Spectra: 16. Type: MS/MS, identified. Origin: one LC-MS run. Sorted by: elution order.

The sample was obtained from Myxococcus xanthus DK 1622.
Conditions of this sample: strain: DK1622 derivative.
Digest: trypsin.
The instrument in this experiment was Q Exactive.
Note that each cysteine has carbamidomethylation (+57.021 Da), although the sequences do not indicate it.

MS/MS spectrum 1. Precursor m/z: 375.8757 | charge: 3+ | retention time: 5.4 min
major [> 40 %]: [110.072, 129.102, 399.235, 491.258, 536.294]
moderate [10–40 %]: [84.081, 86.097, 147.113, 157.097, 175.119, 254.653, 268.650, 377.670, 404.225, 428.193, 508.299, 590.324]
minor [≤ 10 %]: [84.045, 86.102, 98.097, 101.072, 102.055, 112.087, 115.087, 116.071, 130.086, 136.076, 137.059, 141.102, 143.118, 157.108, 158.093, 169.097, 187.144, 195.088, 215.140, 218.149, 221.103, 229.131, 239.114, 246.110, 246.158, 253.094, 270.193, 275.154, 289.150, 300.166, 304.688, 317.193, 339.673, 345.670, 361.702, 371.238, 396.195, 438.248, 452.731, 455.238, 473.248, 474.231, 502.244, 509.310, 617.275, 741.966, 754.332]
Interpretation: RLEHVSSAAR
Confidence: 0.99
Fragment assignments:
84.045  imm E-H2O
86.097  imm L/I
102.055  imm E
110.072  imm H
112.087  imm R-NH3
157.108  y_1-H2O
158.093  y_1-NH3
175.119  y_1
229.131  y_2-NH3
246.110  internal SSA
246.158  y_2
268.650  b_4^2+
270.193  b_2
300.166  y_3-NH3
317.193  y_3
361.702  b_6^2+
371.238  a_3
399.235  b_3
404.225  y_4
473.248  y_5-H2O
474.231  y_5-NH3
491.258  y_5
508.299  a_4
536.294  b_4
590.324  y_6

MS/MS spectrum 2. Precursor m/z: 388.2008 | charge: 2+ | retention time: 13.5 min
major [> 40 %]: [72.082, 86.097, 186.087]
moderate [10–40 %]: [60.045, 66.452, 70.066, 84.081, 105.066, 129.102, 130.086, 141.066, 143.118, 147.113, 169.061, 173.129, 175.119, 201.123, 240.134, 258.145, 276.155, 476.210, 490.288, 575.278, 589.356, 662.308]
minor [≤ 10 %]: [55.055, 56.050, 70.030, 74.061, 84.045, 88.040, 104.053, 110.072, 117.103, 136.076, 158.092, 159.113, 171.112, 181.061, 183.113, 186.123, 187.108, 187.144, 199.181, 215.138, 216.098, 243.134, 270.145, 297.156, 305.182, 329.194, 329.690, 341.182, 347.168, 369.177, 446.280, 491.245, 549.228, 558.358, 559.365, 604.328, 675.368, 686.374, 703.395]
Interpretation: LSVEGDR
Confidence: 0.99
Fragment assignments:
60.045  imm S
72.082  imm V
84.045  imm E-H2O
86.097  imm L/I
88.040  imm D
158.092  y_1-NH3
173.129  a_2
175.119  y_1
183.113  b_2-H2O
201.123  b_2
347.168  y_3
476.210  y_4
575.278  y_5
662.308  y_6

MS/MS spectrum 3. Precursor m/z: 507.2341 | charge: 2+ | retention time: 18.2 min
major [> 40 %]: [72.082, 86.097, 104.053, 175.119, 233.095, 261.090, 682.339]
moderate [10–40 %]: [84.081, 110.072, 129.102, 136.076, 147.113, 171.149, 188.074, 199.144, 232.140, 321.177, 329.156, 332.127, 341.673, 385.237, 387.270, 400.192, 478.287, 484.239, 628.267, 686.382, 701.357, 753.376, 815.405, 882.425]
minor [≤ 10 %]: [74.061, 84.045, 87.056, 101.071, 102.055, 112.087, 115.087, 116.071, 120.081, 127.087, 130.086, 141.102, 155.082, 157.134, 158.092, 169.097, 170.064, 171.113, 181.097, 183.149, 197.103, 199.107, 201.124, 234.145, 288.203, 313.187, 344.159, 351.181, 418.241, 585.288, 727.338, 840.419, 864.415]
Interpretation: MEAPTYSSK
Confidence: 0.99
Fragment assignments:
74.061  imm T
84.045  imm E-H2O
84.081  imm K-NH3
102.055  imm E
104.053  imm M
129.102  y_1-H2O
130.086  y_1-NH3
136.076  imm Y
141.102  internal AP-CO
147.113  y_1
169.097  internal AP
171.113  internal PT-CO
181.097  internal PT-H2O
199.107  internal PT
233.095  a_2
234.145  y_2
261.090  b_2
321.177  y_3
332.127  b_3
341.673  y_6^2+
484.239  y_4
585.288  y_5
682.339  y_6
753.376  y_7
864.415  y_8-H2O
882.425  y_8
Apparently also in the isolation window: VVNPADGSVR, 2+, precursor 507.27. Ions: y_1 175.119, b_2 199.144, b_3 313.187, y_4 418.241, y_7 701.357, y_8 815.405

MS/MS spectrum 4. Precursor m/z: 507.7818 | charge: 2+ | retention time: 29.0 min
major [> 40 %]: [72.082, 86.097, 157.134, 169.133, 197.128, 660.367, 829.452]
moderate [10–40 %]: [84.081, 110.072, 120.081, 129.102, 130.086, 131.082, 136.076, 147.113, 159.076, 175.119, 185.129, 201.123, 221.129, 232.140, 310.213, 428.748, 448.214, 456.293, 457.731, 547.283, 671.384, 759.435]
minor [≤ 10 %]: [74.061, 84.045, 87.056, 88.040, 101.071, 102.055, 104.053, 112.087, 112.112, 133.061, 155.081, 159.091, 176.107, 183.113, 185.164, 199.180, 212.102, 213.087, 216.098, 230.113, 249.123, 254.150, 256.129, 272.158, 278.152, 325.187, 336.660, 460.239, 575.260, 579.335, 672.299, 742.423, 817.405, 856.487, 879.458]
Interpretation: SAPVLVTDGR
Confidence: 0.99
Fragment assignments:
72.082  imm V
74.061  imm T
86.097  imm L/I
88.040  imm D
112.087  imm R-NH3
131.082  a_2
159.076  b_2
175.119  y_1
232.140  y_2
256.129  b_3
310.213  internal PVL
428.748  y_8^2+
448.214  y_4
547.283  y_5
660.367  y_6
759.435  y_7
856.487  y_8

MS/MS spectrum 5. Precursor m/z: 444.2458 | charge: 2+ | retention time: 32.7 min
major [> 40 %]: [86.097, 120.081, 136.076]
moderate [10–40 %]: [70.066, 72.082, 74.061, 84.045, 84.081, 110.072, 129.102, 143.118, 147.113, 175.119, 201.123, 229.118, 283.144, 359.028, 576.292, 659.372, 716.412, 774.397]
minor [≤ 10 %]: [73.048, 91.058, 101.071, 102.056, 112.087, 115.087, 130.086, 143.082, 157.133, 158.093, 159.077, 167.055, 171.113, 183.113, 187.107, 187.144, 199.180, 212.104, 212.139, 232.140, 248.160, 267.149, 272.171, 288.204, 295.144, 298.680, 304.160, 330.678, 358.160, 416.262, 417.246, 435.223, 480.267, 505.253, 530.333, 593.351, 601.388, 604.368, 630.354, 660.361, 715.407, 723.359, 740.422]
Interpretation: LDELIER
Confidence: 0.99
Fragment assignments:
84.045  imm E-H2O
86.097  imm L/I
102.056  imm E
112.087  imm R-NH3
158.093  y_1-NH3
175.119  y_1
201.123  a_2
229.118  b_2
304.160  y_2
358.160  b_3
417.246  y_3
530.333  y_4
659.372  y_5
774.397  y_6

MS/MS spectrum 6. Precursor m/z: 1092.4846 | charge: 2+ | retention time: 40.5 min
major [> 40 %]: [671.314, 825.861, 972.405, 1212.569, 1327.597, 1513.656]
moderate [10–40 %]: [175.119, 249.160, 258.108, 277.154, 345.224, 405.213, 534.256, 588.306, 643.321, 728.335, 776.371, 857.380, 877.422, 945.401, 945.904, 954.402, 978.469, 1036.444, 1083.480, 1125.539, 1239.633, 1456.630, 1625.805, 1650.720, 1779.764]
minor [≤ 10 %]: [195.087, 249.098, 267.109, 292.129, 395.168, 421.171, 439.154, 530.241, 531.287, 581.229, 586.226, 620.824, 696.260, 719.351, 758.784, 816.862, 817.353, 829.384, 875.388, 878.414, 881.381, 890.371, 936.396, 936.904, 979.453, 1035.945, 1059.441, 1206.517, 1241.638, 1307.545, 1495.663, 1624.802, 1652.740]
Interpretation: LYQEHGEDSFTTGMGGEAVR
Confidence: 0.99
Fragment assignments:
175.119  y_1
195.087  internal HG
249.098  internal EH-H2O
249.160  a_2
258.108  internal QE
267.109  internal EH
277.154  b_2
292.129  internal YQ
345.224  y_3
395.168  internal QEH
405.213  b_3
421.171  internal YQE
439.154  internal HGED
531.287  y_5
534.256  b_4
588.306  y_6
643.321  a_5
671.314  b_5
719.351  y_7
728.335  b_6
776.371  y_8
816.862  y_16-H2O^2+
817.353  y_16-NH3^2+
825.861  y_16^2+
829.384  a_7
857.380  b_7
877.422  y_9
881.381  y_17-H2O^2+
945.401  y_18-H2O^2+
945.904  y_18-NH3^2+
954.402  y_18^2+
972.405  b_8
978.469  y_10
1035.945  y_19^2+
1059.441  b_9
1083.480  prec-H2O^2+
1125.539  y_11
1206.517  b_10
1212.569  y_12
1307.545  b_11
1327.597  y_13
1456.630  y_14
1495.663  y_15-H2O
1513.656  y_15
1650.720  y_16
1779.764  y_17

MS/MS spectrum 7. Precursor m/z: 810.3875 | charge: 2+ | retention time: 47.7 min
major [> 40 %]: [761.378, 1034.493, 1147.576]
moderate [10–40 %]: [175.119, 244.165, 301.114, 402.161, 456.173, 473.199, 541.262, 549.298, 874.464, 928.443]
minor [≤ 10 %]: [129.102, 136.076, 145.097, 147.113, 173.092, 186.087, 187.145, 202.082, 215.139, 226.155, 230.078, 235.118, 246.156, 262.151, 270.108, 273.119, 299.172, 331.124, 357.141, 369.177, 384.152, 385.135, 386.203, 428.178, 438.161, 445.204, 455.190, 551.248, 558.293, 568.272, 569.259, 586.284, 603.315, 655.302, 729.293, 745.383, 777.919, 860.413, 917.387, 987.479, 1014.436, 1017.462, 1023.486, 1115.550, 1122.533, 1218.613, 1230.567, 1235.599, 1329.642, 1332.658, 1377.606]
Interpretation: ATDNAICIPDTSVSR
Confidence: 0.99
Fragment assignments:
145.097  a_2
173.092  b_2
175.119  y_1
186.087  internal NA
202.082  internal DN-CO
230.078  internal DN
262.151  y_2
270.108  b_3-H2O
299.172  internal NAI
301.114  internal DNA
331.124  internal TDN
384.152  b_4-H2O
385.135  b_4-NH3
402.161  b_4
445.204  a_5
455.190  b_5-H2O
456.173  b_5-NH3
473.199  b_5
549.298  y_5
568.272  b_6-H2O
569.259  b_6-NH3
586.284  b_6
729.293  b_7-NH3
761.378  y_7
874.464  y_8
1017.462  y_9-NH3
1034.493  y_9
1147.576  y_10
1218.613  y_11
1332.658  y_12
Apparently also in the isolation window: ITVDKDNTTIVDGAGGQQEIEAR, 3+, precursor 810.74. Ions: b_2 215.139, y_2 246.156, y_6 745.383, y_9 987.479, y_11 1115.550, y_12 1230.567, y_13 1329.642

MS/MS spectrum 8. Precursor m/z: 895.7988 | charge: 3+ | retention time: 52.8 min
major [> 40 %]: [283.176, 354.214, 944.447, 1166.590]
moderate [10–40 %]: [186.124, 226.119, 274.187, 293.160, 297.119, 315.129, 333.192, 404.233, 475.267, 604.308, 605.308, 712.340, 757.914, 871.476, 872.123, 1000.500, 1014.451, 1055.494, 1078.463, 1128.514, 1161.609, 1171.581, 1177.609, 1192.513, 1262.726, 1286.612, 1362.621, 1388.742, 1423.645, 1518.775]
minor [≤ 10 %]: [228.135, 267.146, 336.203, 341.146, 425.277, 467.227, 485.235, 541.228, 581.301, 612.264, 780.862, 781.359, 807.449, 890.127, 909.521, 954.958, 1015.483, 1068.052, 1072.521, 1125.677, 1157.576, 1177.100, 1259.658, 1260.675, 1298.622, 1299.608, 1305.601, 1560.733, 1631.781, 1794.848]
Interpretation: APGKPTLLLYAHHDVQPAGDEAAWK
Confidence: 0.99
Fragment assignments:
186.124  internal GK
226.119  b_3
228.135  internal VQ
283.176  internal PGK
333.192  y_2
336.203  b_4-H2O
341.146  internal PAGD
354.214  b_4
404.233  y_3
425.277  internal PTLL
475.267  y_4
541.228  internal PAGDEA
604.308  y_5
712.340  y_13^2+
757.914  b_14^2+
780.862  y_14^2+
781.359  y_14^2+ isotope
807.449  b_15^2+
871.476  b_16^2+
872.123  y_24^3+
890.127  prec-NH3^3+
944.447  y_9
1055.494  y_10-NH3
1072.521  y_10
1125.677  b_11
1157.576  y_21-H2O^2+
1166.590  y_21^2+
1171.581  y_11
1177.100  b_23^2+
1177.609  b_23^2+ isotope
1262.726  b_12
1286.612  y_12
1423.645  y_13
1560.733  y_14
1631.781  y_15
1794.848  y_16

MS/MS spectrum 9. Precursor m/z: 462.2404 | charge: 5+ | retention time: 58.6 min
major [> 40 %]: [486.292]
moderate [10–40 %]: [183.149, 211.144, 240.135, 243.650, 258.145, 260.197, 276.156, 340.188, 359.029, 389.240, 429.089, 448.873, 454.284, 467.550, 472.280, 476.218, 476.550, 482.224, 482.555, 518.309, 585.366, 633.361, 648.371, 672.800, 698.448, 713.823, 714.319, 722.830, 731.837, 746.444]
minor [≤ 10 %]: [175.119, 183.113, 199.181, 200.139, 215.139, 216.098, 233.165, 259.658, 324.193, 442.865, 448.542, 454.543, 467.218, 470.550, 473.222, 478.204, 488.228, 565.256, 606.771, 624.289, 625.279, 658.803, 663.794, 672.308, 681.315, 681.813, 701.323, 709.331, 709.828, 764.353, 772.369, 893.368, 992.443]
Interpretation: QSAAHFMHVHTNTVLFPLEK
Confidence: 0.90
Fragment assignments:
183.149  internal PL-CO
211.144  internal PL
216.098  b_2
243.650  y_4^2+
258.145  y_2-H2O
276.156  y_2
340.188  internal PLE
389.240  y_3
454.543  b_12^3+
478.204  b_5-NH3
486.292  y_4
488.228  b_13^3+
565.256  b_10-NH3^2+
624.289  b_11^2+
625.279  b_6-NH3
633.361  y_5
672.308  b_12-H2O^2+
672.800  b_12-NH3^2+
681.315  b_12^2+
681.813  b_12^2+ isotope
722.830  b_13-H2O^2+
731.837  b_13^2+
746.444  y_6
772.369  b_14-H2O^2+
893.368  b_8-NH3
992.443  b_9-NH3

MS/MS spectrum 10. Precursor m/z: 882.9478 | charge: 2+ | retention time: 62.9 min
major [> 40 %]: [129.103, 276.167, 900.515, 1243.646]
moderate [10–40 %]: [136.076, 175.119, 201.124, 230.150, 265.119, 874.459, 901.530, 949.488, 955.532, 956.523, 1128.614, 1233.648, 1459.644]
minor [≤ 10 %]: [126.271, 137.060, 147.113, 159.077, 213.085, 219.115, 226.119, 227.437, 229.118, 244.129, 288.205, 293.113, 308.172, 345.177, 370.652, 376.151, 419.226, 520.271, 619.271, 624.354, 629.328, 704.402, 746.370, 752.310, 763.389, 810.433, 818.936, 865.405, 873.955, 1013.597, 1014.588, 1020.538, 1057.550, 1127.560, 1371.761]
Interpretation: EYTKDDIPVSILDTR
Confidence: 0.90
Fragment assignments:
136.076  imm Y
175.119  y_1
201.124  internal SI
229.118  internal DI
230.150  internal TK
244.129  internal KD
265.119  a_2
276.167  y_2
293.113  b_2
345.177  internal TKD
376.151  b_3-H2O
619.271  b_5-H2O
704.402  y_6
752.310  b_6
865.405  b_7
873.955  prec-H2O^2+
900.515  y_8
1013.597  y_9
1128.614  y_10
1243.646  y_11
1371.761  y_12

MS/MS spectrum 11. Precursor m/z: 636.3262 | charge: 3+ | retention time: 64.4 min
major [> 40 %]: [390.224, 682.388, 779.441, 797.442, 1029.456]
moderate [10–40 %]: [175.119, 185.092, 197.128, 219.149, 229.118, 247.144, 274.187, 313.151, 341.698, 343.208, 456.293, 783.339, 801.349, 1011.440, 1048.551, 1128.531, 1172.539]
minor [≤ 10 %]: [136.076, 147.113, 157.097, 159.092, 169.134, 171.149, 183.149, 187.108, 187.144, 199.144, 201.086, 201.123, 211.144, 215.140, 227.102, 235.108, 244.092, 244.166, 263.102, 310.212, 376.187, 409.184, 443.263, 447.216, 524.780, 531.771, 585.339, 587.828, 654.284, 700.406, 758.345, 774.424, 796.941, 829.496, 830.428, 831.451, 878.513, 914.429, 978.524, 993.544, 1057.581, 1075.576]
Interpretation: EAAHGSTFLDVPPELPAR
Confidence: 0.99
Fragment assignments:
169.134  internal VP-CO
175.119  y_1
183.149  internal LP-CO
197.128  internal VP
201.086  b_2
201.123  internal LD-CO
211.144  internal LP
227.102  internal PE
229.118  internal LD
341.698  y_6^2+
343.208  y_3
376.187  internal FLD
390.224  y_7^2+
409.184  b_4
456.293  y_4
585.339  y_5
654.284  b_7
682.388  y_6
779.441  y_7
783.339  b_8-H2O
801.349  b_8
878.513  y_8
914.429  b_9
993.544  y_9
1029.456  b_10
1128.531  b_11

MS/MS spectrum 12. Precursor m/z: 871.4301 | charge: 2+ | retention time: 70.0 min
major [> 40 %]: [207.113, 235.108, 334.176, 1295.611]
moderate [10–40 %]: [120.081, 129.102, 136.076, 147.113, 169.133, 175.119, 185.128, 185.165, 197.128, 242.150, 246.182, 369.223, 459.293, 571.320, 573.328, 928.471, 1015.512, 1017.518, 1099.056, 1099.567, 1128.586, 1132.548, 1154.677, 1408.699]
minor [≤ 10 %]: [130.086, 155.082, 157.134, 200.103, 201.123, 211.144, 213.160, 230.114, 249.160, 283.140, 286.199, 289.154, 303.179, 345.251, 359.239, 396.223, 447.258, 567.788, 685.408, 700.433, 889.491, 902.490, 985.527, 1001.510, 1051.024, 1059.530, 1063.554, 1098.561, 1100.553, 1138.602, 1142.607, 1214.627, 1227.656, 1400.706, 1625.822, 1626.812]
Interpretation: SFVIYDDSDQLNVVK
Confidence: 0.90
Fragment assignments:
120.081  imm F
129.102  y_1-H2O
130.086  y_1-NH3
136.076  imm Y
147.113  y_1
185.165  internal VI-CO
207.113  a_2
213.160  internal VI
235.108  b_2
242.150  internal QL
246.182  y_2
334.176  b_3
345.251  y_3
447.258  b_4
459.293  y_4
700.433  y_6
902.490  y_8
1017.518  y_9
1132.548  y_10
1295.611  y_11
1408.699  y_12

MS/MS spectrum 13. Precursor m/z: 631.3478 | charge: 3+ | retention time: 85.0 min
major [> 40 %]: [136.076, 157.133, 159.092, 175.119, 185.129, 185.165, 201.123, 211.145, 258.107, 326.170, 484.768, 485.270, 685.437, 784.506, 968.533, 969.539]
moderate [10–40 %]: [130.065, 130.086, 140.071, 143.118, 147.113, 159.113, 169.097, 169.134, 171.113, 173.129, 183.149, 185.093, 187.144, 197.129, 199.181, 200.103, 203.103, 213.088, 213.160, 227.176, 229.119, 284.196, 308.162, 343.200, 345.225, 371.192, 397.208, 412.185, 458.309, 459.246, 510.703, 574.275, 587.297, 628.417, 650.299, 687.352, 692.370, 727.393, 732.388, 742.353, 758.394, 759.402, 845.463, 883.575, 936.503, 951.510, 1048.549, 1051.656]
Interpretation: QFNQHWPAVVGGLAVLR
Confidence: 0.90
Fragment assignments:
159.092  imm W
175.119  y_1
284.196  internal LAV
412.185  b_6-H2O^2+
458.309  y_4
628.417  y_6
685.437  y_7
784.506  y_8
883.575  y_9
1051.656  y_11

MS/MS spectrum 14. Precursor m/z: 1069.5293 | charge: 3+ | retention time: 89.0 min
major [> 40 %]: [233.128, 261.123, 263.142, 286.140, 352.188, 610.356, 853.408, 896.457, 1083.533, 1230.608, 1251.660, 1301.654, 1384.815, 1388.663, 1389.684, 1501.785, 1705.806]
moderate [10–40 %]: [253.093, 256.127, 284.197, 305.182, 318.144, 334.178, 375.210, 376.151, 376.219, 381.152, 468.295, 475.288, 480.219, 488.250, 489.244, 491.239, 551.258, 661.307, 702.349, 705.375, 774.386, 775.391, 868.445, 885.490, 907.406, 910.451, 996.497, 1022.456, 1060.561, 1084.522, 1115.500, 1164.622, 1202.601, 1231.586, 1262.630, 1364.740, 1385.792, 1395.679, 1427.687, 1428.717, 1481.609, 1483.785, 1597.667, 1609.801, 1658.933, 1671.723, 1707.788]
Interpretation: GVEMPAGQHPVVVSLPGYSAFSQYTEVASAK
Confidence: 0.90
Fragment assignments:
286.140  b_3
305.182  y_3
318.144  internal PGY
376.219  y_4
475.288  y_5
491.239  internal PAGQH
705.375  y_7
853.408  y_16^2+
868.445  y_8
907.406  b_9
996.497  y_9
1083.533  y_10
1202.601  b_12
1230.608  y_11
1388.663  y_13
1483.785  b_15-H2O
1501.785  b_15
1705.806  y_16

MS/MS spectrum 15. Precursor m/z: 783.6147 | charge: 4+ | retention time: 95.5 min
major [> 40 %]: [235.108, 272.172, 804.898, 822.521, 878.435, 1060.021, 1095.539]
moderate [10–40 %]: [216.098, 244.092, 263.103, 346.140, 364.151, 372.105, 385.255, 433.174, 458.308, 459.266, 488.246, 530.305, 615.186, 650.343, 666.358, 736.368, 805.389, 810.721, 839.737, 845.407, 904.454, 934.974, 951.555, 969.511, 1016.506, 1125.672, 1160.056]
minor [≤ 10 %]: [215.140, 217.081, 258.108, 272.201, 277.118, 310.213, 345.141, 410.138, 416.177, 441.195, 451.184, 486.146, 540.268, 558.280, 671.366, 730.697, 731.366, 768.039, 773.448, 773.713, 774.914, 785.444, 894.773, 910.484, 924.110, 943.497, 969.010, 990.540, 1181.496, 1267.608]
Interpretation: SFESFSQEASYIFHGDAERPWSDVALR
Confidence: 0.99
Fragment assignments:
216.098  internal SQ
217.081  internal ES
235.108  b_2
244.092  internal GDA
258.108  internal QE
277.118  internal FE
345.141  internal SQE
346.140  b_3-H2O
364.151  b_3
416.177  internal SQEA
433.174  b_4-H2O
451.184  b_4
458.308  y_4
650.343  y_11^2+
730.697  y_19^3+
736.368  y_13^2+
773.713  y_20^3+
804.898  y_14^2+
845.407  y_22^3+
878.435  y_15^2+
934.974  y_16^2+
943.497  y_8
1016.506  y_17^2+
1060.021  y_18^2+
1095.539  y_19^2+
1160.056  y_20^2+
1267.608  y_22^2+

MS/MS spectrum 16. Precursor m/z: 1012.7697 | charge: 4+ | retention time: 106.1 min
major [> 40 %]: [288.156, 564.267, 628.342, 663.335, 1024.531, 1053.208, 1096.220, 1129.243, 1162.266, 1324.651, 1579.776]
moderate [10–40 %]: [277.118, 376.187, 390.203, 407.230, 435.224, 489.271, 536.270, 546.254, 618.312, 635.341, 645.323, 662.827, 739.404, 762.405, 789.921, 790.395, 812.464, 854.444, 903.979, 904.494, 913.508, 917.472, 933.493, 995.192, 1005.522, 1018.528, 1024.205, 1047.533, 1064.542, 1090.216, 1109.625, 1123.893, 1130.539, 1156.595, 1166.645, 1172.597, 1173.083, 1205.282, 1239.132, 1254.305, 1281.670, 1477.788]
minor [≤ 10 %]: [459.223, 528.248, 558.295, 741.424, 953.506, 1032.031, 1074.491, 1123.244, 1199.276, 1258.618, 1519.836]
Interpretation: SSLFEVVESSGEALLRPHTGPFKPGTPYFGGSAVELER
Confidence: 0.90
Fragment assignments:
277.118  internal FE
288.156  b_3
376.187  internal FEV
390.203  internal LFE
407.230  a_4
435.224  b_4
489.271  internal LFEV
536.270  a_5
546.254  b_5-H2O
564.267  b_5
635.341  a_6
645.323  b_6-H2O
662.827  y_12^2+
663.335  b_6
762.405  b_7
790.395  y_15^2+
854.444  y_16^2+
917.472  y_9
995.192  y_28^3+
1024.205  y_29^3+
1024.531  y_29^3+ isotope
1053.208  y_30^3+
1064.542  y_10
1096.220  y_31^3+
1129.243  y_32^3+
1162.266  y_33^3+
1172.597  y_22^2+
1205.282  y_34^3+
1254.305  y_35^3+
1324.651  y_12
1579.776  y_15
Apparently also in the isolation window: LQPGMDADFVALSVDPVDGPVTALPGAEVR, 3+, precursor 1012.85. Ions: y_6 628.342, y_7 741.424, y_8 812.464, y_9 913.508, b_10 1074.491, y_11 1109.625, b_12 1258.618